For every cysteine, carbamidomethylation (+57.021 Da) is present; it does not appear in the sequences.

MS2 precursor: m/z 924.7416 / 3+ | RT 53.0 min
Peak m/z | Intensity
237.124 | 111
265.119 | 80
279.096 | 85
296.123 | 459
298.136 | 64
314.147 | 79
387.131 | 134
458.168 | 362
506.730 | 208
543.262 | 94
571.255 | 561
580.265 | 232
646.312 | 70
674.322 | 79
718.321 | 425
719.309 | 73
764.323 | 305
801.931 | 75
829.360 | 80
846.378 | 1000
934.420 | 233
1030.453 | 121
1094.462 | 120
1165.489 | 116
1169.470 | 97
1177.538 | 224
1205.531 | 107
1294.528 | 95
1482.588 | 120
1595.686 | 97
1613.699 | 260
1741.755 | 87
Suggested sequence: CPEALFQPSFLGMEACGIHETTYN
Assignment confidence: very high
Mods: only the fixed ones
Elemental formula: C121H178N30O39S3
Theoretical neutral mass: 2771.2030 Da
Precursor mass error: +0.0 ppm
Organism: Nezara viridula
Measured neutral mass: 2771.203 Da
Specificity: one end was not made by the enzyme
Peaks accounted for: 296.123 [y(2) +YN]; 764.323 [y(6)]; 934.420 [y(8) +GI]; 1094.462 [y(9) +C]; 1165.489 [y(10) +A]; 1294.528 [y(11) +E]; 1482.588 [y(13) +GM]; 1595.686 [y(14) +L]; 387.131 [b(3) +CPE]; 458.168 [b(4) +A]; 571.255 [b(5) +L]; 718.321 [b(6) +F]; 846.378 [b(7) +Q]; 1030.453 [b(9) +PS]; 1177.538 [b(10) +F]; 279.096 [y(2)-NH3]; 829.360 [b(7)-NH3]; 237.124 [int. TY-CO]; 265.119 [int. TY]

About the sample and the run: Sample from Nezara viridula. The sample: material: salivary glands; sex and stage: mature female; extract: soluble protein extract, trypsin digest. Proteolysis: trypsin. Acquired on Q Exactive Plus.